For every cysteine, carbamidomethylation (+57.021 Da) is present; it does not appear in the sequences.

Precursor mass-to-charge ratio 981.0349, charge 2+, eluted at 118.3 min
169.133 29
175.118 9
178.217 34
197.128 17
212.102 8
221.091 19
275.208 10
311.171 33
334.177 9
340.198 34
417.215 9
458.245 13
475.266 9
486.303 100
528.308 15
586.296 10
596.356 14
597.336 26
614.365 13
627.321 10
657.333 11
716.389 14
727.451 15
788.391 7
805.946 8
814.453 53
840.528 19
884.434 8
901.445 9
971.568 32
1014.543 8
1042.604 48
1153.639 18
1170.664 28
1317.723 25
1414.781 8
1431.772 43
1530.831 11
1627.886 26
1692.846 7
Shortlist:
- YGLPVNFQAMLLQPNKK [99%]
Molecular formula: C91H145N23O23S | Monoisotopic mass: 1960.0604 Da | Precursor mass error: -2.6 ppm | Neutral mass: 1960.055 Da
Annotated peaks: 169.133 [internal-PV-CO]; 197.128 [internal-PV]; 212.102 [internal-PN]; 221.091 [b2]; 275.208 [y2]; 311.171 [internal-PVN]; 334.177 [b3]; 340.198 [internal-PNK]; 486.303 [y4]; 586.296 [internal-PVNFQ]; 597.336 [y5-NH3]; 614.365 [y5]; 627.321 [b6-NH3]; 657.333 [internal-PVNFQA]; 716.389 [y12^2]; 727.451 [y6]; 805.946 [y14-NH3^2]; 814.453 [y14^2]; 840.528 [y7]; 901.445 [b8-H2O]; 971.568 [y8]; 1042.604 [y9]; 1153.639 [y10-NH3]; 1170.664 [y10]; 1317.723 [y11]; 1431.772 [y12]; 1530.831 [y13]; 1627.886 [y14]

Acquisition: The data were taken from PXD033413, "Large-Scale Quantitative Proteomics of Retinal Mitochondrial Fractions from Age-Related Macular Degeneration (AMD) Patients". Sample: Homo sapiens. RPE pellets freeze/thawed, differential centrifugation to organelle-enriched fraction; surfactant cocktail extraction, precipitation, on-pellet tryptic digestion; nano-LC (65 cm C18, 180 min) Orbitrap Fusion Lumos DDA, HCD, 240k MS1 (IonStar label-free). Conditions of this sample: material: retinal pigment epithelium, organelle-enriched fraction; clinical group: early AMD (Minnesota Grading System stage 2). The proteins were cleaved with trypsin. The instrument used was Orbitrap Fusion Lumos.